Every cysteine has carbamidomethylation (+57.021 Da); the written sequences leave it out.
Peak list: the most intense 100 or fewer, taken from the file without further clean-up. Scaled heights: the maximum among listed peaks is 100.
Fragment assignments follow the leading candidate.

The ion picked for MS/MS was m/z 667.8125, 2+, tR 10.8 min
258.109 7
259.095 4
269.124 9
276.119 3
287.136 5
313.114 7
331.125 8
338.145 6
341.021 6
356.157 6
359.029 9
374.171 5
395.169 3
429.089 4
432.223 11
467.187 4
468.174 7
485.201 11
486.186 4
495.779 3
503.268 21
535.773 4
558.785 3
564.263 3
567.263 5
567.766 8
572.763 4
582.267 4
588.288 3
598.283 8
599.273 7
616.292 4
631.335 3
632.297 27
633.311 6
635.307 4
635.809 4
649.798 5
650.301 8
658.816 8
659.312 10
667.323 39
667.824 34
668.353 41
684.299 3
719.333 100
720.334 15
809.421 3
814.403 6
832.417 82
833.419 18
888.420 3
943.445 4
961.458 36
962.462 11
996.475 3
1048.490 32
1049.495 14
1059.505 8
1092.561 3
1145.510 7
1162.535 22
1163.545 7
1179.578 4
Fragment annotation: y2 276.119, y3 432.223, y5 632.297, y6 719.333, y7 832.417, y8 961.458, y9 1048.490, y10 1162.535, b3 287.136, b4 374.171, b6 616.292, b10 1059.505, y2-H2O 258.109, y2-NH3 259.095, y7-H2O 814.403, y8-H2O 943.445, y10-NH3 1145.510, y10-H2O 2+ 572.763, b3-H2O 269.124, b4-H2O 356.157, b5-H2O 485.201, b5-NH3 486.186, b6-H2O 598.283, b6-NH3 599.273, p-H2O 2+ 658.816, internal NSE-H2O 313.114, internal NSE 331.125, p-H2O 2+ isotope 659.312, y6 isotope 720.334, y7 isotope 833.419, y8 isotope 962.462, y9 isotope 1049.495, y10 isotope 1163.545
Interpretation: ATNSELSEARQE
Match probability: 0.99
Other contenders: none
Mods: none
Molecular formula: C52H87N17O24
Mass error: -0.4 ppm
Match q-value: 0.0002
From protein: Protein phosphatase/cyclic nucleotide-binding domain protein (MXAN_4398, Q1D452)
Species: Myxococcus xanthus
Observed mass: 1333.610 Da
Specificity: one end was not made by the enzyme

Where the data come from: The sample was obtained from Myxococcus xanthus DK 1622. The sample: strain: DK1622 background; material: cells. Peptides were generated by digestion with trypsin. Fragmentation: HCD; instrument: Orbitrap Exploris 480.